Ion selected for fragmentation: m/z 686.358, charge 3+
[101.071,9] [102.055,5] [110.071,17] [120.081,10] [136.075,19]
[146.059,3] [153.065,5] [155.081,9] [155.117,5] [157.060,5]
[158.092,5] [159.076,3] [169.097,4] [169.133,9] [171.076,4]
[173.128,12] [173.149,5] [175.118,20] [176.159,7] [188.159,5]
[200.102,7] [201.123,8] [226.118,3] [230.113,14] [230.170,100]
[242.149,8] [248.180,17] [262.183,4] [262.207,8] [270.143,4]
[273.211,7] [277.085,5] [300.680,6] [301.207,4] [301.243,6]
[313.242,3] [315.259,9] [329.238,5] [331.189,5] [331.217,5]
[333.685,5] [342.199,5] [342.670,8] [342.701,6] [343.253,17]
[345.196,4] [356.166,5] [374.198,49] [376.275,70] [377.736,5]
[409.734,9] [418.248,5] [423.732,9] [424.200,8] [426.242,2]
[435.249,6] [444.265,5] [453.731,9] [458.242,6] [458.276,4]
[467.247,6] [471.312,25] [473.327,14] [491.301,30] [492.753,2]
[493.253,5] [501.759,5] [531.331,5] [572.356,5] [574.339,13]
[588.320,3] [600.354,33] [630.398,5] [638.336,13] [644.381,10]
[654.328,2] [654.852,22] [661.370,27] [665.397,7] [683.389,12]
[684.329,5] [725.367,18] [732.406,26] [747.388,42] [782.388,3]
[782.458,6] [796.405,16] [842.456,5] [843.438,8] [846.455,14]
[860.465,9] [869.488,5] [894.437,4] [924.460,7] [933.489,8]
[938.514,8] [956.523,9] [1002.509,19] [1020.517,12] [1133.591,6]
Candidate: [TMT6plex]-LQEM[Oxidation]VSSIQASM[Oxidation]DK[TMT6plex]
Probability: 99%
Mods: a TMT 6/10/11-plex tag on the N-terminus, oxidation on M4, oxidation on M12 and a TMT 6/10/11-plex tag on K14
Formula: C80[13C]8H151N19[15N]2O30S2
Intensity explained: 51%
Protein match: Deubiquitinating protein VCPIP1 (Vcpip1, Q8CDG3)
Residues: 1108-1121
Taxon: Mus musculus
Order not shown by the fragments: none
Fragment ions: 101.071 is immonium Q | 102.055 is immonium E | 230.170 is tag ion | 315.259 is a1 | 343.253 is b1 | 376.275 is y1 | 453.731 is y6-H2O++ | 471.312 is b2 | 491.301 is y2 | 572.356 is a3 | 574.339 is y3-CH4SO | 600.354 is b3 | 638.336 is y3 | 661.370 is y4-CH4SO | 683.389 is b4-CH4SO | 725.367 is y4 | 732.406 is y5-CH4SO | 747.388 is b4 | 782.458 is b5-CH4SO | 796.405 is y5 | 846.455 is b5 | 860.465 is y6-CH4SO | 869.488 is b6-CH4SO | 924.460 is y6 | 933.489 is b6 | 956.523 is b7-CH4SO | 1002.509 is b7-H2O | 1020.517 is b7

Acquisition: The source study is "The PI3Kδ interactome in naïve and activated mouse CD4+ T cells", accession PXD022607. The sample comes from Mus musculus. Enzymatic digestion was performed using trypsin. MS2 spectra: HCD, acquired on Q Exactive Plus.